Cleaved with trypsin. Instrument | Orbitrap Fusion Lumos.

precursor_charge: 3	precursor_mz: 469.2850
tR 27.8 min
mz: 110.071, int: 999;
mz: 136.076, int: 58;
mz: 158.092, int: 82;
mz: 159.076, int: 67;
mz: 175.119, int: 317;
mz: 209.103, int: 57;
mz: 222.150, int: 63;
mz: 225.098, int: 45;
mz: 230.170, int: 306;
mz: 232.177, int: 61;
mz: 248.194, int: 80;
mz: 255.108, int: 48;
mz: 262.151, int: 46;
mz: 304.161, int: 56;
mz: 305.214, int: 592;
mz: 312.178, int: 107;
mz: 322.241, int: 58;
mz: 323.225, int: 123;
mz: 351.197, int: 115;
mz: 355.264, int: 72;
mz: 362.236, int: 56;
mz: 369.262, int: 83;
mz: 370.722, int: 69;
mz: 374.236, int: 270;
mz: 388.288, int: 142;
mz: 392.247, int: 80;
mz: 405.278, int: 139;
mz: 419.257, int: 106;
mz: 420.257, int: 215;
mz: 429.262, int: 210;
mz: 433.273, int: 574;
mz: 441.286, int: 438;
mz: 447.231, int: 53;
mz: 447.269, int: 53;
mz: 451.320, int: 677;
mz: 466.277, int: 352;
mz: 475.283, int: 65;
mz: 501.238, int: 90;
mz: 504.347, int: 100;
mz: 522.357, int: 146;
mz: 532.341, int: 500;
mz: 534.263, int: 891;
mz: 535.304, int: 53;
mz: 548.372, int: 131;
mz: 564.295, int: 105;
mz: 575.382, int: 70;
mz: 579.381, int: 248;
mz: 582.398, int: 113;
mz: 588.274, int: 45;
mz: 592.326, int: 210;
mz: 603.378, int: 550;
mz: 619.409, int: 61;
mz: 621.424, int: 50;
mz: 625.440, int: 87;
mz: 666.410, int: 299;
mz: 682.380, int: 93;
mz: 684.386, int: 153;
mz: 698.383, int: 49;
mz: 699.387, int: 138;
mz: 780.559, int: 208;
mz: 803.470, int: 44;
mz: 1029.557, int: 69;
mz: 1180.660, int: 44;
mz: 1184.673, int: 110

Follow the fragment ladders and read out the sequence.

The precursor sits at m/z 469.2850 with charge 3+, so the neutral mass is 1404.833 Da.

The y series goes from the C-terminus, and its starting value is water plus a proton (19.018):
y1 451.320: +432.302 = K(+304.21)
y2 522.357: +71.037 = A
y3 579.381: +57.024 = G
y4 666.410: +87.029 = S
y5 803.470: +137.060 = H
Between the last y ion and the whole peptide (MH+): 602.37 = a gap of unknown composition

b series, N-terminal end first, starting from the mass of a proton (1.007):
b1 433.273: +432.266 = Q with the terminal +304.21
b2 532.341: +99.068 = V
b3 603.378: +71.037 = A

The matching peptide is [TMTpro]-QVAHSGAK[TMTpro]; 1404.833 Da is its calculated mass.

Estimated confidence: firm
Interpreted peaks:
451.32: y1
522.36: y2
579.38: y3
666.41: y4
803.47: y5
433.27: b1
532.34: b2
603.38: b3
370.72: b4^2
405.28: a1
504.35: a2
575.38: a3
110.07: imm H
305.21: intact tag